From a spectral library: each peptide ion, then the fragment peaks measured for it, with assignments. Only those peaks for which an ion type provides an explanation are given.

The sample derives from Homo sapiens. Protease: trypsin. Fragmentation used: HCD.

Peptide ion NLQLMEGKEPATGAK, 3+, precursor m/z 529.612
- 101.072/0.195 immonium Q
- 102.056/0.201 immonium E
- 104.053/0.174 immonium M
- 129.102/0.816 y1-H2O
- 130.086/0.230 y1-NH3
- 147.113/0.377 y1
- 200.139/1.000 a2
- 201.124/0.420 y2-NH3
- 228.134/0.198 b2
- 270.145/0.172 int. PAT
- 272.657/0.066 y6++
- 275.172/0.075 y3
- 356.197/0.086 b3
- 376.220/0.102 y4
- 429.740/0.066 y9++
- 485.256/0.103 y10-H2O++
- 494.258/0.094 y10++
- 544.310/0.412 y6
- 559.779/0.222 y11++
- 616.322/0.306 y12++
- 671.345/0.203 y13-H2O++
- 671.840/0.564 y13-NH3++
- 673.349/0.182 y7
- 680.353/0.235 y13++
- 858.471/0.152 y9
- 969.510/0.065 y10-H2O
- 987.520/0.144 y10
- 1118.554/0.125 y11
Est. probability: 99%

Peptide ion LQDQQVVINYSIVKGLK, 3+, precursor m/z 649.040
- 129.103/0.501 y1-H2O
- 130.087/0.184 y1-NH3
- 136.076/0.731 immonium Y
- 147.113/0.238 y1
- 173.129/0.084 int. SI-CO
- 183.114/0.167 int. SI-H2O
- 200.140/0.156 int. QV-CO
- 201.124/0.209 int. SI
- 225.124/0.388 b2-NH3
- 228.135/0.358 int. QV
- 228.170/0.118 int. VK
- 242.151/0.590 b2
- 244.094/0.716 int. QD
- 250.120/0.165 int. NY-CO
- 257.125/0.091 int. QQ
- 278.115/0.145 int. NY
- 299.209/0.101 y3-H2O
- 317.220/0.562 y3
- 327.204/0.261 int. QVV
- 339.168/0.263 b3-H2O
- 356.195/0.088 int. QQV
- 357.178/0.202 b3
- 372.153/0.841 int. QDQ
- 398.276/0.081 int. IVKG
- 427.307/0.134 y4-H2O
- 445.315/0.470 y4
- 471.221/0.542 int. DQQV
- 485.238/0.140 b4
- 544.384/0.502 y5
- 567.852/0.153 y10++
- 596.272/0.155 b5-NH3
- 613.296/0.334 b5
- 617.387/0.101 y11++
- 657.468/0.334 y6
- 695.340/0.134 b6-NH3
- 712.365/0.342 b6
- 721.942/0.081 y13-H2O++
- 722.440/0.095 y13-NH3++
- 744.505/0.918 y7
- 793.425/0.100 b7-H2O
- 794.410/0.088 b7-NH3
- 811.434/0.160 b7
- 907.565/0.583 y8
- 1004.583/0.220 y9-NH3
- 1021.608/1.000 y9
- 1117.666/0.152 y10-NH3
- 1134.692/0.832 y10
- 1216.737/0.104 y11-NH3
- 1233.761/0.560 y11
- 1332.832/0.180 y12
Est. probability: 90%

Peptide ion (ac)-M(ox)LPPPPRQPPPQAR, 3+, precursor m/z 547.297
- 101.071/0.138 immonium Q
- 129.112/0.039 immonium R
- 158.092/0.062 y1-NH3
- 162.058/0.084 a1
- 167.118/0.070 int. PP-CO
- 175.119/0.373 y1
- 183.149/0.075 int. LP-CO
- 190.053/1.000 b1
- 195.113/0.038 int. PP
- 211.145/0.075 int. LP
- 226.118/0.034 int. QP
- 303.136/0.026 b2
- 414.234/0.092 y11+++
- 414.568/0.094 y11+++ 13C
- 446.584/0.058 y12+++
- 448.264/0.030 int. PPPR
- 515.285/0.035 y9-NH3++
- 523.797/0.116 y9++
- 563.810/0.245 y10-NH3++
- 568.322/0.028 y5
- 572.325/0.500 y10++
- 612.334/0.167 y11-NH3++
- 620.848/0.800 y11++
- 660.859/0.084 y12-NH3++
- 661.361/0.098 y12-NH3++ 13C
- 665.372/0.218 y6
- 669.374/0.741 y12++
- 725.916/0.184 y13++
- 793.433/0.062 y7
- 1029.551/0.062 y9-NH3
- 1126.616/0.036 y10-NH3
Est. probability: 99%

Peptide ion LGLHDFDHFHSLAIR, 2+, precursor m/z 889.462
- 110.072/0.300 immonium H
- 175.119/0.303 y1
- 223.155/0.021 int. LH-CO
- 251.149/0.025 int. LH
- 253.094/0.206 int. HD
- 288.202/0.073 y2
- 308.171/0.022 int. GLH
- 342.213/0.017 y3-NH3
- 359.240/0.206 y3
- 366.177/0.027 int. LHD
- 393.261/0.307 a4
- 421.256/0.348 b4
- 423.196/0.088 int. GLHD
- 472.325/0.132 y4
- 515.189/0.154 int. HDFD
- 518.273/0.036 b5-H2O
- 536.284/0.496 b5
- 559.356/0.431 y5
- 621.820/0.027 y10++
- 644.801/0.021 b11-H2O++
- 655.355/0.069 a6
- 665.344/0.022 b6-H2O
- 679.332/0.151 y11++
- 683.348/0.144 b6
- 696.416/0.499 y6
- 710.342/0.033 b12++
- 738.860/0.067 y12-H2O++
- 739.364/0.087 y12-H2O++ 13C
- 745.863/0.104 b13++
- 747.866/0.920 y12++
- 798.377/0.479 b7
- 802.395/0.032 b14++
- 804.406/0.250 y13++
- 832.917/0.186 y14++
- 843.484/0.414 y7
- 880.455/0.660 precursor-H2O++
- 907.441/0.089 a8
- 935.431/0.175 b8
- 980.543/1.000 y8
- 1054.510/0.031 a9
- 1082.513/0.185 b9
- 1095.570/0.379 y9
- 1219.560/0.165 b10
- 1242.639/0.500 y10
- 1306.607/0.028 b11
- 1339.664/0.024 y11-H2O
- 1340.629/0.048 y11-NH3
- 1357.664/0.637 y11
- 1490.725/0.064 b13
- 1491.731/0.074 b13 13C
- 1494.739/0.072 y12
- 1603.795/0.097 b14
Est. probability: 99%